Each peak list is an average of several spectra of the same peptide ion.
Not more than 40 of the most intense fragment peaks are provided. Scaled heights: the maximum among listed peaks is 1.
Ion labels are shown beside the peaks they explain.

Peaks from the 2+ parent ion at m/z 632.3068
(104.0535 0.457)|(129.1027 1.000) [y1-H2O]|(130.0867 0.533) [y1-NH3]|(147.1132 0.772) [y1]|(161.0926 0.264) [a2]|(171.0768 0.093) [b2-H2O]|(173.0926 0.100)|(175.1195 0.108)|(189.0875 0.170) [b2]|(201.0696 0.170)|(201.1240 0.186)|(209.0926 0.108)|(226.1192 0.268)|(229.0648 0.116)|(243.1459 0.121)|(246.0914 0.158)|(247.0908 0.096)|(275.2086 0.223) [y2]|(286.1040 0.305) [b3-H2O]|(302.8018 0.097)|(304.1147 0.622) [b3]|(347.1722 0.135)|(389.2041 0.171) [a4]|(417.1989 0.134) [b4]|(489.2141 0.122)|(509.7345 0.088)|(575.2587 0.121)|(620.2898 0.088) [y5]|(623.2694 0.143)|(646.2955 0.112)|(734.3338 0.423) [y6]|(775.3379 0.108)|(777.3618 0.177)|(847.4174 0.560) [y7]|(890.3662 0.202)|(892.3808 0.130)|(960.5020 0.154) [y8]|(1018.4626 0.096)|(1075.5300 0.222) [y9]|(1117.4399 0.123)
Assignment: TSDIINDDDKK
Est. probability: 99%
Modifications: none
Intensity explained: 62%

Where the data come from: The sample is from Escherichia coli. MS/MS fragmentation: HCD.